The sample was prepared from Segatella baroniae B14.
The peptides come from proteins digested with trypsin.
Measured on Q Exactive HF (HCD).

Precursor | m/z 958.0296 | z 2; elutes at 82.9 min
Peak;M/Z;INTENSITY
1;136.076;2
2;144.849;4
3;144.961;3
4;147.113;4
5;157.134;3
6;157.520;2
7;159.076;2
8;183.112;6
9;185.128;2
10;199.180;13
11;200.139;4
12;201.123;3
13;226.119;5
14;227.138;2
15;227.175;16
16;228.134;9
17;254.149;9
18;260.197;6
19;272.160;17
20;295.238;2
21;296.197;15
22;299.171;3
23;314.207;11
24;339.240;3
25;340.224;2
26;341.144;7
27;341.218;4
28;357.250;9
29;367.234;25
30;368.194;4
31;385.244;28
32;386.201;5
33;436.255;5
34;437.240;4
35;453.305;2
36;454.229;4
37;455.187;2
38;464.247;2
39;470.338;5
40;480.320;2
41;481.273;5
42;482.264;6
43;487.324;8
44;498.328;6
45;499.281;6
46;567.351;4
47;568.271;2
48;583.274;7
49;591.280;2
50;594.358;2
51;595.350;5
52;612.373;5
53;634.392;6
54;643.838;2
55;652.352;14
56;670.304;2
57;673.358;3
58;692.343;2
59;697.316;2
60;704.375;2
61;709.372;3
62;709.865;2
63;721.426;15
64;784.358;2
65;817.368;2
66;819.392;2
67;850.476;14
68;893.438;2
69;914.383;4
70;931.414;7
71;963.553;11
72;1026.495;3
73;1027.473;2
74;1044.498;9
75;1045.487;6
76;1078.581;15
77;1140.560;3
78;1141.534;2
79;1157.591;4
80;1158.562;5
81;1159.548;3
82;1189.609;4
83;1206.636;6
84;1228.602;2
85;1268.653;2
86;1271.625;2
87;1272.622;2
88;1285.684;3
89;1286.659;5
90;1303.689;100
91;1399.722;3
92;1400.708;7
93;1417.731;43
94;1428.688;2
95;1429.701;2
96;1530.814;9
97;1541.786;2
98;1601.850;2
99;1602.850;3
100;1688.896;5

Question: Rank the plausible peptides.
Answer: ILSAINPQDIESFNILK 0.99

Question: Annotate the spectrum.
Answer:
y1 147.113
y2 260.197
y4 487.324
y5 634.392
y6 721.426
y7 850.476
y8 963.553
y9 1078.581
y10 1206.636
y11 1303.689
y11^2+ 652.352
y12 1417.731
y12^2+ 709.372
y13 1530.814
y14 1601.850
y15 1688.896
b2 227.175
b3 314.207
b4 385.244
b5 498.328
b6 612.373
y10-NH3 1189.609
y11-H2O 1285.684
y11-NH3 1286.659
y11-NH3^2+ 643.838
y12-H2O 1399.722
y12-NH3 1400.708
b3-H2O 296.197
b4-H2O 367.234
b5-H2O 480.320
b6-H2O 594.358
b6-NH3 595.350
a2 199.180
a4 357.250
internal AI-CO 157.134
internal SA 159.076
internal LS-H2O 183.112
internal AI 185.128
internal IN-CO 200.139
internal LS 201.123
internal PQ 226.119
internal IN 228.134
internal LSA-H2O 254.149
internal LSA 272.160
internal AIN 299.171
internal PQD 341.144
internal NIL 341.218
internal SAIN 386.201
internal PQDI 454.229
internal NPQD 455.187
internal PQDIE 583.274
internal PQDIES 670.304
y14 M+1 1602.850

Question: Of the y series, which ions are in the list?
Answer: y1, y2, y4, y5, y6, y7, y8, y9, y10, y11, y12, y13, y14 and y15.